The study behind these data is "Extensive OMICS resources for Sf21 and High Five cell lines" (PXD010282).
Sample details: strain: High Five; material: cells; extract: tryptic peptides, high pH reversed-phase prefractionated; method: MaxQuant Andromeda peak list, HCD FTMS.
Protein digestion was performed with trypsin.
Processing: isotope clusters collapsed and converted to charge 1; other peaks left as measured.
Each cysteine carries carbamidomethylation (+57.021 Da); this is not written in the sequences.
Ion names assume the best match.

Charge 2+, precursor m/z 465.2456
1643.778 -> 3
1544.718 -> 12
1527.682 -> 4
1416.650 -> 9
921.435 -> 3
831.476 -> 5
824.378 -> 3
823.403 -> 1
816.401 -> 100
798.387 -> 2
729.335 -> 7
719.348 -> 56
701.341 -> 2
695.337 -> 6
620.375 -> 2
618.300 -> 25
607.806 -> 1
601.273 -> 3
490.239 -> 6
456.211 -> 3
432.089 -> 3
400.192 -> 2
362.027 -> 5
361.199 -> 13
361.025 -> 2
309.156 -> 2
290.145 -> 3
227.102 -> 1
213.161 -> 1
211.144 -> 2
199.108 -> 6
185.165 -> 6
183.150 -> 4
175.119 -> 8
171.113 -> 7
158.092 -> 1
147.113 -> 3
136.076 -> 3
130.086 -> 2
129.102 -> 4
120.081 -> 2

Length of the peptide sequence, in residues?
It contains 7 residues.

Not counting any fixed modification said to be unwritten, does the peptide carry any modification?
No, none to report.

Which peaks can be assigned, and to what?
mz,ion
158.092,y_1-NH3
171.113,internal-PT-CO
175.119,y_1
183.150,a_2
199.108,internal-PT
211.144,b_2
361.199,y_2
400.192,y_6-NH3++
456.211,internal-PTQE
490.239,y_3
601.273,y_4-NH3
618.300,y_4
701.341,y_5-H2O
719.348,y_5
798.387,y_6-H2O
816.401,y_6

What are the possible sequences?
1. IPTQEWR (prob. 99%)